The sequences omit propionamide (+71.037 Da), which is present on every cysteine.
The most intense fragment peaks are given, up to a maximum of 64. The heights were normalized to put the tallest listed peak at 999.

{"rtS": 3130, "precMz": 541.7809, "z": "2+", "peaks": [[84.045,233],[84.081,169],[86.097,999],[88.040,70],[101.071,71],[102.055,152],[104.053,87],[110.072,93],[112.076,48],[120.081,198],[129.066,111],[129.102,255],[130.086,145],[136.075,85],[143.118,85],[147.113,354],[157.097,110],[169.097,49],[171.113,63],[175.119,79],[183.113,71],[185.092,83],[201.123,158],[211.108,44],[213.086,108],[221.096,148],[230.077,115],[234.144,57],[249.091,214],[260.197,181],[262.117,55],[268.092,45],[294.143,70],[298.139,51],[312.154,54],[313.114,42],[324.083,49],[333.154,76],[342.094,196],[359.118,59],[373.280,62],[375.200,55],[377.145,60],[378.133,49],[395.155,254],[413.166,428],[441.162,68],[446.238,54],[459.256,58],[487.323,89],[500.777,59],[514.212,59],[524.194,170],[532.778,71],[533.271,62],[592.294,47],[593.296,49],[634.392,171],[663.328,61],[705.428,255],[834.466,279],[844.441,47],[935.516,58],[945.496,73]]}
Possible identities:
- M(ox)TEAFNILK [99%]
Monoisotopic mass: 1081.5478 Da | Error: -0.5 ppm | Intensity explained: 58% | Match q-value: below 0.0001 | Protein match: Two pore channel 3 (TPC3, C4IXV8) | Precursor neutral mass: 1081.547 Da | Order not shown by the fragments: none
Peaks accounted for: imm. L/I (86.097); y1 (147.113); y7 (834.466); y1-H2O (129.102); y6 (705.428); imm. E-H2O (84.045); b2 (249.091); imm. F (120.081); y2 (260.197); y5 (634.392); imm. K-NH3 (84.081); imm. E (102.055); a2 (221.096); y1-NH3 (130.086); y4 (487.323); imm. M (104.053); b2-CH4SO (185.092); AFN internal (333.154); prec-H2O^2 (532.778); y3 (373.280); prec-NH3^2 (533.271); y8-H2O^2 (459.256); y8 (935.516); FN internal (262.117); FNI internal (375.200); AFNI internal (446.238); b3 (378.133)

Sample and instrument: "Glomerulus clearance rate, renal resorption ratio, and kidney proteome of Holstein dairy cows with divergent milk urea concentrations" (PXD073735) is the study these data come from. Organism of origin: Bos taurus. Sample conditions: strain: German Holstein; material: kidney cortex and medulla; medium: total mixed ration, 15% crude protein. Peptides were produced with trypsin as the protease. Spectrometer: Q Exactive HF.